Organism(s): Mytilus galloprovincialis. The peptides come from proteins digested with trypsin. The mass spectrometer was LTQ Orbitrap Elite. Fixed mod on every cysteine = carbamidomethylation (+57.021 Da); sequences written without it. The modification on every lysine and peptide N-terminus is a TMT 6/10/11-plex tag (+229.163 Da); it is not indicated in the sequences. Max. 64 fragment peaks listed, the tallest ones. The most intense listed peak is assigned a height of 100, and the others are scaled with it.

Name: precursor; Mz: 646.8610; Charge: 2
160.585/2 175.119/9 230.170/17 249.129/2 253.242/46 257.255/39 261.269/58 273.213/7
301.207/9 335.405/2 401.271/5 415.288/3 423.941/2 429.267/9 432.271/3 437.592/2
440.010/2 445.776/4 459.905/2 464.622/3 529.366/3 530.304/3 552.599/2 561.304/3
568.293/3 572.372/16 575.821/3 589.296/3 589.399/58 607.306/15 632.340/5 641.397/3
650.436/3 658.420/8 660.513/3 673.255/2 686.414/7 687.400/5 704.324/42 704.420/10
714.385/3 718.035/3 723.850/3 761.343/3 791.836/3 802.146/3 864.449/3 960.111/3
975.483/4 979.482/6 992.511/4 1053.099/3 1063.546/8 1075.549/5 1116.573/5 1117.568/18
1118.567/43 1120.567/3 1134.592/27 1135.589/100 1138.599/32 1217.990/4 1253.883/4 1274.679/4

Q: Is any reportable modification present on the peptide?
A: Modified: yes (deamidation on N4).

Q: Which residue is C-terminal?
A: R, arginine.

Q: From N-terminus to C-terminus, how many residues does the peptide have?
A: Number of residues: 7.

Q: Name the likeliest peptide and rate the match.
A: AQCN[+0.9840]GKR
Certainty: firm, 99%

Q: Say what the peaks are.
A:
ion	m/z
y_3	589.399
b_4	704.324
cleaved tag	230.170
y_3-NH3	572.372
y_4	704.420
b_1	301.207
b_2	429.267
y_1	175.119
y_4-H2O	686.414
a_1	273.213
a_2	401.271
y_4-NH3	687.400
y_6-NH3	975.483
y_6	992.511
b_3	589.296
a_3	561.304
b_5	761.343
y_5	864.449

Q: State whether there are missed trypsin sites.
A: 1 left uncut: after K6.